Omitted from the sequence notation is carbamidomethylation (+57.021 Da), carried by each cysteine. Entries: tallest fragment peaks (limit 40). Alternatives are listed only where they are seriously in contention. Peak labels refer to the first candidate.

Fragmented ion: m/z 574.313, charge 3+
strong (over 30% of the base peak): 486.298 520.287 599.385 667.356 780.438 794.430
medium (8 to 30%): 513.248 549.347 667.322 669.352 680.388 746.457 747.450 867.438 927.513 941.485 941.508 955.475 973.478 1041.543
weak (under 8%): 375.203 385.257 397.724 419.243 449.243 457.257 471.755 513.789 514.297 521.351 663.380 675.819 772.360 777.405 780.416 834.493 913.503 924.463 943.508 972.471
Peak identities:
* 375.203 = internal NFL
* 397.724 = b7(2+)
* 419.243 = y3
* 520.287 = y4
* 521.351 = a5
* 549.347 = b5
* 667.356 = y5
* 680.388 = b6
* 777.405 = b7-NH3
* 780.438 = y6
* 794.430 = b7
* 913.503 = a8
* 924.463 = b8-NH3
* 927.513 = y7
* 941.508 = b8
* 1041.543 = y8
ID: KHAVLMNFLFTMLR (confidence 0.99)
Elemental formula: C80H129N21O17S2
Share of listed intensity explained: 57%
Bonds covered: 7 of 13
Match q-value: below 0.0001
Protein: Coatomer subunit gamma-1 (COPG1, Q9Y678)
Position in protein: 393-406
Species: Homo sapiens
Measured neutral mass: 1719.917 Da
Residues the ladder does not order: K1-L5, M12-R14
Probable second peptide in the scan: DFIHTASISFLTPLR, 3+, precursor 573.31. Ions: y4 486.298, y5 599.385, y6 746.457, b7 772.360, b9 972.471

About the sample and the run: The biological material was derived from Homo sapiens. Proteomic and phosphoproteomic profiling of esophagogastric junction adenocarcinoma tumors and paired normal adjacent tissues from patients. The design supports tumor versus normal adjacent tissue comparisons and comparison of proteomic subtypes among tumors. Experimental condition: material: esophagogastric junction tissue. The sample was digested using trypsin. MS/MS acquired on autoflex.